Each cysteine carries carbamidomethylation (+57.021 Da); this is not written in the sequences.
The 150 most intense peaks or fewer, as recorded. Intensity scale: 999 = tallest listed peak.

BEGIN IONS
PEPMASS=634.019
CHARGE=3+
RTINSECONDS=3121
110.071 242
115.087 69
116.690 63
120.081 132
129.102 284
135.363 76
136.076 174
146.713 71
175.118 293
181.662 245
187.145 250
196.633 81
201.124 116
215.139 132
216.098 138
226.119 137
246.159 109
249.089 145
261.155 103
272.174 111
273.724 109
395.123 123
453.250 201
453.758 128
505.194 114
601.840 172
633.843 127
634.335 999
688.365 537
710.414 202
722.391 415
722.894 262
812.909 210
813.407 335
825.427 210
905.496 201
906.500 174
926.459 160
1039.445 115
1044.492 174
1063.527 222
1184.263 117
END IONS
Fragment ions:
| m/z | ion |
|---|---|
| 175.118 | y1 |
| 688.365 | y6 |
| 825.427 | y7 |
| 926.459 | y8 |
| 1063.527 | y9 |
| 722.391 | y13^2+ |
| 216.098 | SGA internal |
| 110.071 | H immonium |
| 722.894 | y13^2+ M+1 |
Top hit: KSGALPALVHTHPSETVR [90%]
Mods: none; Calculated monoisotopic mass: 1899.0326 Da; Matched intensity: 30%; Bond coverage: 6 of 17; Organism: Mycobacterium tuberculosis; Precursor neutral mass: 1899.035 Da

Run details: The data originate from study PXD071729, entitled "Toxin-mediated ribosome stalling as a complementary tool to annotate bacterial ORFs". organism=Mycobacterium tuberculosis H37Rv. Proteins were proteolysed with trypsin. What were the spectra measured on? Orbitrap Eclipse.